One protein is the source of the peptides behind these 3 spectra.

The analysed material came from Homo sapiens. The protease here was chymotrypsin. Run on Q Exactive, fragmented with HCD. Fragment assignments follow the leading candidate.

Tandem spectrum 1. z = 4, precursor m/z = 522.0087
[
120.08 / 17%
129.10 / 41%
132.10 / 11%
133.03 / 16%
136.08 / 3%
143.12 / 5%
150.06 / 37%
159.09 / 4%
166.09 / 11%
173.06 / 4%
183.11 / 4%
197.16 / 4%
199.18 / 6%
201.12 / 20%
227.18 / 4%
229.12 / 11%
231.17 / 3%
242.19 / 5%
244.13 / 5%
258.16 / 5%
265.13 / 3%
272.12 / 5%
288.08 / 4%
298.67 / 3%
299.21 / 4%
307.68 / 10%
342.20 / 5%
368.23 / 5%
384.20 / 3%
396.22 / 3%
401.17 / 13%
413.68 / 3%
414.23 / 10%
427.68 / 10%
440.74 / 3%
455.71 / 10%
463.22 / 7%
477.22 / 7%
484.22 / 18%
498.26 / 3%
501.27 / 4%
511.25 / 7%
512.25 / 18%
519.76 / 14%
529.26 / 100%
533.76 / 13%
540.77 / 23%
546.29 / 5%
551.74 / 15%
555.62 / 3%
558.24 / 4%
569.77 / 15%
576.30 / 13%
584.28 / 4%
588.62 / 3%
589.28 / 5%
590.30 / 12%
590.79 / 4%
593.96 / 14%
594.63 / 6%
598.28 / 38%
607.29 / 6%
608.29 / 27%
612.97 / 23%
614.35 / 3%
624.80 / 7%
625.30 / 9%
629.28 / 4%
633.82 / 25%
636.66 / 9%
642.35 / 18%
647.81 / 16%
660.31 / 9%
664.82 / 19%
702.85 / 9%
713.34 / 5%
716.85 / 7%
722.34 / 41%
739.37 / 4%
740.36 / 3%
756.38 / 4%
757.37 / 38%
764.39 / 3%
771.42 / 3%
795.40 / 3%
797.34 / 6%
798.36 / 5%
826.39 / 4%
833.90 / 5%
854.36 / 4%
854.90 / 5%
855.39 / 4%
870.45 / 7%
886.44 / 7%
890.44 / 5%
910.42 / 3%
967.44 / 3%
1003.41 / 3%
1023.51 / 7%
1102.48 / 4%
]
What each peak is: 150.06 y1, 242.19 b2, 265.13 b5^2, 272.12 int(DGV), 288.08 int(GDD), 299.21 b3, 342.20 int(IDL), 396.22 b4-H2O, 401.17 int(LGDD), 414.23 b4, 501.27 a5, 511.25 b5-H2O, 529.26 b5, 551.74 y9^2, 555.62 b14^3, 558.24 y5, 593.96 b15^3, 608.29 y10^2, 612.97 b16^3, 614.35 a6, 642.35 b6, 664.82 y11^2, 713.34 y12-H2O^2, 722.34 y12^2, 739.37 b7-H2O, 757.37 b7, 764.39 b13^2, 870.45 b8, 890.44 b15^2, 1003.41 y8, 1102.48 y9
What it could be:
- KLGDDIDLIVRC(cam)EHDGVM [very high]

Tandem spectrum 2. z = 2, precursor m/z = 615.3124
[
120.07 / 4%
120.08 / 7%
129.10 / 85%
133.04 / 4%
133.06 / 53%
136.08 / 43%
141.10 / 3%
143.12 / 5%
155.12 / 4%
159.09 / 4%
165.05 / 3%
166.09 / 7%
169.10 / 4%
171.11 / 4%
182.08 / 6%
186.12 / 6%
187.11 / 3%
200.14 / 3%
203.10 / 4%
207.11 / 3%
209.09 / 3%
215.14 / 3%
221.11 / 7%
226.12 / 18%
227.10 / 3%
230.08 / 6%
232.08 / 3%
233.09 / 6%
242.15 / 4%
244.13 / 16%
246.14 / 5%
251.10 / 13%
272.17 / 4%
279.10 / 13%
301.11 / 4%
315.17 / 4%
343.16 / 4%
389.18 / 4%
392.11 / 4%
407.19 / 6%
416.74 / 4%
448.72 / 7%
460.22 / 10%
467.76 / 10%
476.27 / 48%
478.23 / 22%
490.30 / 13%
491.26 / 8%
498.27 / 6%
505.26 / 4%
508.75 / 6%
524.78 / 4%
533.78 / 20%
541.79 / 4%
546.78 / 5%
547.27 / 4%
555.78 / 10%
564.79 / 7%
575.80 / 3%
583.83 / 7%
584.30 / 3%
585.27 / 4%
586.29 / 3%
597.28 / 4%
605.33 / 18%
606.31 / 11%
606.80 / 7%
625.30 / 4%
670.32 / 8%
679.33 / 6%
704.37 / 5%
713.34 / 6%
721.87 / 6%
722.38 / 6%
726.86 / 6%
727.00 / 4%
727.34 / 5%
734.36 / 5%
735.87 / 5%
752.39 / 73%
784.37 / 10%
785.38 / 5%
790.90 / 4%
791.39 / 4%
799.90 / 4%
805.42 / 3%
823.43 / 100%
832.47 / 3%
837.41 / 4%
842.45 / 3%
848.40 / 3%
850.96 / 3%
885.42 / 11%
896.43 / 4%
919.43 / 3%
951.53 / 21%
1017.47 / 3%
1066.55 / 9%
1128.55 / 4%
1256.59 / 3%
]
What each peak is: 120.07 y1, 120.08 F immonium, 136.08 Y immonium, 200.14 int(KA), 203.10 y2-H2O, 215.14 int(IT), 221.11 y2, 244.13 int(DK), 251.10 a2, 279.10 b2, 315.17 int(DKA), 389.18 b3-H2O, 407.19 b3, 448.72 b7^2, 460.22 b4-H2O, 467.76 y8-NH3^2, 476.27 y8^2, 478.23 b4, 490.30 y4, 505.26 b8^2, 524.78 y9-H2O^2, 533.78 y9^2, 546.78 b9-H2O^2, 547.27 b9-NH3^2, 555.78 b9^2, 605.33 y5, 606.31 p-H2O^2, 606.80 p-NH3^2, 625.30 b5, 752.39 y6, 805.42 y7-H2O, 823.43 y7, 896.43 b7, 951.53 y8, 1066.55 y9
What it could be:
- YDKAFDRITT [very high]

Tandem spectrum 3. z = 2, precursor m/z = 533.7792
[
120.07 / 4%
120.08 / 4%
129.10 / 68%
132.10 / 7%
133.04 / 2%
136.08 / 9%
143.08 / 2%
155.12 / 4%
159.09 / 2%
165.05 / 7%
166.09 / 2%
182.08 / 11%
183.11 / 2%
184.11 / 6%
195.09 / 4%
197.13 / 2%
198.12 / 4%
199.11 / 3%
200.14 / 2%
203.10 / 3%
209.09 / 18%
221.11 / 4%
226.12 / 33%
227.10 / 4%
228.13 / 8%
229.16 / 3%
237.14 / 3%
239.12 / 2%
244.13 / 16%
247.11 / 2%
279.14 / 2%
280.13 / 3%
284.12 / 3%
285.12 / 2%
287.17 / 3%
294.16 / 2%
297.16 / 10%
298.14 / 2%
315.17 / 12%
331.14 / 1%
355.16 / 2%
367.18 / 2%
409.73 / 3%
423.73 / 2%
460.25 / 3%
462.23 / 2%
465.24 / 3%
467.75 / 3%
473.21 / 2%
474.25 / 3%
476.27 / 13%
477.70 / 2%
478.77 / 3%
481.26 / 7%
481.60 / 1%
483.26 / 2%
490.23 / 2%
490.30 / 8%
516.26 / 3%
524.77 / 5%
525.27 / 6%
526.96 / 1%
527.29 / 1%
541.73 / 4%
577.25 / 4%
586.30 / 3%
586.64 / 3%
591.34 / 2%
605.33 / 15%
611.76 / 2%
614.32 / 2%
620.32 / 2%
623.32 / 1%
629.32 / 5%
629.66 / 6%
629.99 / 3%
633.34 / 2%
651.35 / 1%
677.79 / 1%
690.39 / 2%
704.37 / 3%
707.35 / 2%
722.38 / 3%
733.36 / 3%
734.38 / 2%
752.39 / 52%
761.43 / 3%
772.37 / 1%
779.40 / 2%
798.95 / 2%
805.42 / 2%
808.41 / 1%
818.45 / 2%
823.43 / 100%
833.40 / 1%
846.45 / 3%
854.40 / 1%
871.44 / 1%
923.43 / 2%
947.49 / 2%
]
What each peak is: 120.07 y1, 120.08 F immonium, 200.14 int(KA), 203.10 y2-H2O, 221.11 y2, 226.12 b2-H2O, 227.10 b2-NH3, 244.13 b2, 280.13 b5-H2O^2, 287.17 a3, 297.16 b3-H2O, 315.17 b3, 367.18 b6^2, 423.73 b7^2, 462.23 b4, 465.24 b8-H2O^2, 467.75 y8-NH3^2, 474.25 b8^2, 476.27 y8^2, 490.30 y4, 524.77 p-H2O^2, 525.27 p-NH3^2, 605.33 y5, 733.36 b6, 734.38 y6-H2O, 752.39 y6, 805.42 y7-H2O, 818.45 a7, 823.43 y7, 846.45 b7, 947.49 b8
What it could be:
- DKAFDRITT [very high]

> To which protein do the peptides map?
Eukaryotic translation initiation factor 3 subunit D (EIF3D, O15371).

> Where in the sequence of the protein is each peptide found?
YDKAFDRITT (202-211), DKAFDRITT (203-211), KLGDDIDLIVRCEHDGVM (364-381).

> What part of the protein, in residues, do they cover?
Together they cover 28 out of 548 residues (5%).